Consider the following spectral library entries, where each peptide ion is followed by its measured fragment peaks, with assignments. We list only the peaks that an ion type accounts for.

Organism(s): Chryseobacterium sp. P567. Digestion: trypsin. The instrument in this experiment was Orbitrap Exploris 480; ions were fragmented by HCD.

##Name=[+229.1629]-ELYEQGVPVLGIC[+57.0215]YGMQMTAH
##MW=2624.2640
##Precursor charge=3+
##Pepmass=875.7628
No.,Ion m/z,I %,ion
1,110.07,33,immonium H
2,133.04,9,immonium C(cam)
3,136.08,61,immonium Y
4,156.08,27,y1
5,227.11,11,y2
6,230.17,82,whole tag
7,310.21,8,int(PVL)
8,328.16,9,y3
9,331.22,8,a1
10,359.21,6,b1
11,367.23,15,int(PVLG)
12,381.12,7,int(C[+57.0215]YG)
13,472.30,28,b2
14,635.36,33,b3
15,764.40,29,b4
16,775.32,13,y7
17,864.46,8,a5
18,892.46,21,b5
19,938.39,13,y8
20,949.48,100,b6
21,1020.55,19,a7
22,1048.55,52,b7
23,1098.42,10,y9
24,1268.53,11,y11
25,1381.62,6,y12
//
Certainty: near certain